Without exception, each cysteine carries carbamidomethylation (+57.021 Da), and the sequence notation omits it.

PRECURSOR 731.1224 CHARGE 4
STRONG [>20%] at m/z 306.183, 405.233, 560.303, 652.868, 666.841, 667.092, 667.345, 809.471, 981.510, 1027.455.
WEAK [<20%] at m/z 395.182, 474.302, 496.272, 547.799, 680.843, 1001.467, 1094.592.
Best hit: AWHDTSDTIGKIEYPLIGDPTHVISR
Confidence: strong
Modified residues: none; Chemical formula: C131H201N35O41; Explained intensity: 78%; Bond coverage: 9 of 25; Source protein: Alkyl hydroperoxide reductase C (ahpC, Q88K52); Neutral mass: 2920.460 Da; Order not fixed by the main ion series: A1-W2, D4-I9, G10-Y14, P15-L16, G18-D19, P20-T21, V23-R26
Fragment matches: y5^2+ = 306.183, b3 = 395.182, y7^2+ = 405.233, y4 = 474.302, internal PLIGD = 496.272, y10^2+ = 547.799, y12^2+ = 652.868, y24^4+ = 666.841, y24^4+ iso1 = 667.092, y24^4+ iso2 = 667.345, y9 = 981.510, b9 = 1027.455, y10 = 1094.592

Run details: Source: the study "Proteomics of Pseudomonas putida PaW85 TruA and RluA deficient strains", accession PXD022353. Source organism: Pseudomonas putida KT2440. Sample details: strain: PaW85 (KT2440 isogenic); material: whole cells; genotype: truA deletion; medium: M9 glucose + casamino acids; time: mid-log phase. Protease for the digest: trypsin. The instrument in this experiment was LTQ Orbitrap XL.